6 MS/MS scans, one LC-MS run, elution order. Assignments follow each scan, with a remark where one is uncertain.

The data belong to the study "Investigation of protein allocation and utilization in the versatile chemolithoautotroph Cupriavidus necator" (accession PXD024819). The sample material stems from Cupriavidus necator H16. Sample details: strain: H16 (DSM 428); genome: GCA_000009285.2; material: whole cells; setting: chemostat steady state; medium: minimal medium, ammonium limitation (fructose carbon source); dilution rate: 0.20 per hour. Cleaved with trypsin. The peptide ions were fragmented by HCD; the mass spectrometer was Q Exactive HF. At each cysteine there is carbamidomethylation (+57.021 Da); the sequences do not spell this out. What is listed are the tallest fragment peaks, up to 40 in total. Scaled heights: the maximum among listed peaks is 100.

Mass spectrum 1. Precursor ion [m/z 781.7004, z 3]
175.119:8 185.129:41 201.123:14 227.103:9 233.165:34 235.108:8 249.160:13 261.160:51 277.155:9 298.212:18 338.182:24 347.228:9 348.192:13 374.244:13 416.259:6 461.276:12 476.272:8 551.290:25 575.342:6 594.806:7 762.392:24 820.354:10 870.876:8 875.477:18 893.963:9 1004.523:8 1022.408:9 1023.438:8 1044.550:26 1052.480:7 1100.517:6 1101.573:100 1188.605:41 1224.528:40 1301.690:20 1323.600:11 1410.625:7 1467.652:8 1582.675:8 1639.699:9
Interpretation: unassigned

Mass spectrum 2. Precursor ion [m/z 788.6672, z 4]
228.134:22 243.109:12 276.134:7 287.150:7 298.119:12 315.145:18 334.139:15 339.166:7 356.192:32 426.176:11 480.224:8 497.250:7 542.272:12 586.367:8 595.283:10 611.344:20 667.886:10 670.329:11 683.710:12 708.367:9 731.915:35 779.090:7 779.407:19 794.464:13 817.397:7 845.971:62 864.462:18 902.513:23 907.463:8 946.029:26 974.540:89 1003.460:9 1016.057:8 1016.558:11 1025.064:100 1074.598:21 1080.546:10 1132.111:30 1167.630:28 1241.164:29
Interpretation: no peptide assigned
Several fragments fit a peptide of similar m/z: LNQWQFADVTGSLIDQLGVRDHAAGVALR, 4+, precursor 788.42. Ions: b2 228.134, b3 356.192, b4 542.272, y6 586.367, b5 670.329, y8 794.464, b6 817.397, b8 1003.460

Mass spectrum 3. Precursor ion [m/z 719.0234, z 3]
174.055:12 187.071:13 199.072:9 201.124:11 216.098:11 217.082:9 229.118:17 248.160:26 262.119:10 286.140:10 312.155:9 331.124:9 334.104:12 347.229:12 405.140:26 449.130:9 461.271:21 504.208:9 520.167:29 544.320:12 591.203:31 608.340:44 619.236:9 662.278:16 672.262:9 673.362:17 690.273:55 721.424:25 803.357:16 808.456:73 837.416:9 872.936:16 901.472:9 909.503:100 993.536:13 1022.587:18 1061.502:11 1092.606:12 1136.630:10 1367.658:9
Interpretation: no reliable match

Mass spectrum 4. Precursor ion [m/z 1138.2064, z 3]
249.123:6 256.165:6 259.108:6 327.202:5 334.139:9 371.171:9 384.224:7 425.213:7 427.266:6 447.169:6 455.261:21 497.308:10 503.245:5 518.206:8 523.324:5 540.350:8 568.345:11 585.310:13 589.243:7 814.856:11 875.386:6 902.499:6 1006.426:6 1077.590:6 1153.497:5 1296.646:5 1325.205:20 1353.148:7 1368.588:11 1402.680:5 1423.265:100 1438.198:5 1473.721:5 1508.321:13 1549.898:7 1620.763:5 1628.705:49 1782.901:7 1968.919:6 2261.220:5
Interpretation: unidentified

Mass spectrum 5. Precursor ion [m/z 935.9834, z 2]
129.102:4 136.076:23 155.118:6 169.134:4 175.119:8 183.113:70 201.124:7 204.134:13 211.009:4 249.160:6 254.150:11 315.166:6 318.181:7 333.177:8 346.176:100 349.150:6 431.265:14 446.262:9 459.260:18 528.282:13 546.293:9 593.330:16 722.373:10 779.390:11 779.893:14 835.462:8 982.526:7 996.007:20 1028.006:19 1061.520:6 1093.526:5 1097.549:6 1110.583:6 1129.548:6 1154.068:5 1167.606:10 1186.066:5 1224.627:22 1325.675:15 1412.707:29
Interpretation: unidentified

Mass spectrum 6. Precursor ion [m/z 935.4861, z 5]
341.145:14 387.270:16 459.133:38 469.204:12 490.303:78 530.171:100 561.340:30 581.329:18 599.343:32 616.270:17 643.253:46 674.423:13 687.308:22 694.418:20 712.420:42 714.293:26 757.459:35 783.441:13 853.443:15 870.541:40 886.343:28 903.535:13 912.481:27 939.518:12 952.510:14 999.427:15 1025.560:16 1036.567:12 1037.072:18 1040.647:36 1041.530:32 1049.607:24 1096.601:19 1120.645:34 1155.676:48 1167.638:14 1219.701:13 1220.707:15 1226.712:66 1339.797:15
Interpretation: no peptide assigned